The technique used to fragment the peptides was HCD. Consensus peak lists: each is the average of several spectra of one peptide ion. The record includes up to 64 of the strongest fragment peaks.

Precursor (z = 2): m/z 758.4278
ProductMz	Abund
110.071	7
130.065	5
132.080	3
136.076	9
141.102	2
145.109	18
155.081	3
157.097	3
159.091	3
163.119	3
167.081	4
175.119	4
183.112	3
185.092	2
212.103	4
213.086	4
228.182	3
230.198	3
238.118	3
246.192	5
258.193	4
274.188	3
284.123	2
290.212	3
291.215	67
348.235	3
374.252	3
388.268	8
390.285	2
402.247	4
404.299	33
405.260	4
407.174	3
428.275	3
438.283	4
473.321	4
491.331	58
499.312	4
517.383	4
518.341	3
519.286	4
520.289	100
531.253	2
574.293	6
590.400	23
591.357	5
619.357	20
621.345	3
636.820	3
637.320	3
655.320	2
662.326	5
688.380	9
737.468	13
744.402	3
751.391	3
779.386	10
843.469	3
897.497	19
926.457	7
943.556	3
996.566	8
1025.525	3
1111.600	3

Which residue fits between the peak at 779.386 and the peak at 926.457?
The two peaks differ by 147.071; this matches phenylalanine (F), residue mass 147.068.

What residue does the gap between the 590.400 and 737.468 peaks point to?
The gap amounts to 147.068; the matching residue is phenylalanine (F) at residue mass 147.068.

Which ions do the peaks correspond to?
{"145.109": "intact tag", "230.198": "a(1)", "258.193": "b(1)", "274.188": "y(1)-NH3", "291.215": "y(1)", "404.299": "y(2)", "405.260": "b(2)", "407.174": "internal-VC(cam)F", "473.321": "y(3)-H2O", "491.331": "y(3)", "520.289": "b(3)", "590.400": "y(4)", "591.357": "a(4)", "619.357": "b(4)", "737.468": "y(5)", "751.391": "a(5)", "779.386": "b(5)", "897.497": "y(6)", "926.457": "b(6)", "996.566": "y(7)", "1025.525": "b(7)", "1111.600": "y(8)"}

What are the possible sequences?
(itraq4)-LFDVC(cam)FVSLK(itraq4) (firm)

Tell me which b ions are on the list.
b1, b2, b3, b4, b5, b6 and b7.

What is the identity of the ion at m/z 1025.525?
What appears at m/z 1025.525 is b(7), namely the first 7 residues (LFDVCFV), charge 1+.

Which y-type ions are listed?
y1, y2, y3, y4, y5, y6, y7 and y8.